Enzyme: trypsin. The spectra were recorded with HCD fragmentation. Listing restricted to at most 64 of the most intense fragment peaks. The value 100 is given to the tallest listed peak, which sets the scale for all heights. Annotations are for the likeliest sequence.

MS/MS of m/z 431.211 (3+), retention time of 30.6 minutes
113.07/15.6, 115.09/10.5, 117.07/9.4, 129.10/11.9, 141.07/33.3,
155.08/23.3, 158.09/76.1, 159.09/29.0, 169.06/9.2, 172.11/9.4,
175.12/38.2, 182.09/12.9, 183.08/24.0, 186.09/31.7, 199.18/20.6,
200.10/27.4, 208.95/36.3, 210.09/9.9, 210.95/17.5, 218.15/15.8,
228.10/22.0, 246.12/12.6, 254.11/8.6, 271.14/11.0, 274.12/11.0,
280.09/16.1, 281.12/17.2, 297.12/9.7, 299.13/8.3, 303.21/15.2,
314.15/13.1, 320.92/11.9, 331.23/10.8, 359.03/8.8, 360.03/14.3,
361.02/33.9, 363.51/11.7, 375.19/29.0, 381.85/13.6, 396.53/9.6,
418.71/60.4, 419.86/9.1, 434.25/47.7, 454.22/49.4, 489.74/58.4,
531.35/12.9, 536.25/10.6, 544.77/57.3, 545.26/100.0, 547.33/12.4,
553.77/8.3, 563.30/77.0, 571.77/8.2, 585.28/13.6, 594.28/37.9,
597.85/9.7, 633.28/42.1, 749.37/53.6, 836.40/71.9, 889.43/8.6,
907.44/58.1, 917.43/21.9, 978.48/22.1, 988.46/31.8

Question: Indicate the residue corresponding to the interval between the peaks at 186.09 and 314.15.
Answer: The spacing comes out at 128.06. That corresponds to glutamine (Q), residue mass 128.06.

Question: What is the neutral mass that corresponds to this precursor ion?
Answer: Take the m/z, subtract 1.00728, multiply what remains by 3, and you get 1290.611 Da.

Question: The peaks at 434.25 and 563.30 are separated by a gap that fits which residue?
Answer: gap=129.05; residue=glutamate (E); residue mass=129.04

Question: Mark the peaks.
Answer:
175.12: y1
303.21: y2
434.25: y3
563.30: y4
749.37: y5
375.19: y5^2+
836.40: y6
418.71: y6^2+
907.44: y7
454.22: y7^2+
978.48: y8
489.74: y8^2+
553.77: y9^2+
186.09: b2
314.15: b3
889.43: y7-H2O
544.77: y9-H2O^2+
545.26: y9-NH3^2+
169.06: b2-NH3
297.12: b3-NH3
158.09: a2
172.11: AQ-CO internal
200.10: AQ internal
246.12: SW-CO internal
271.14: AQA internal
274.12: SW internal
159.09: immonium W

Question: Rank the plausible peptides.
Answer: NAQAASWEMKR (99%)

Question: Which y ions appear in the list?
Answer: y1, y2, y3, y4, y5, y6, y7, y8 and y9.

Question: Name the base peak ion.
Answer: That's y9-NH3^2+ at m/z 545.26, in other words the last 9 residues (QAASWEMKR), charge 2+ after loss of ammonia.

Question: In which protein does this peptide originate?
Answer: MORC family CW-type zinc finger protein 1 (MORC1, Q86VD1), residues 693 to 703.

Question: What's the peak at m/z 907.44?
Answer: The peak at m/z 907.44 is the ion y7, which here means the last 7 residues (ASWEMKR), charge 1+.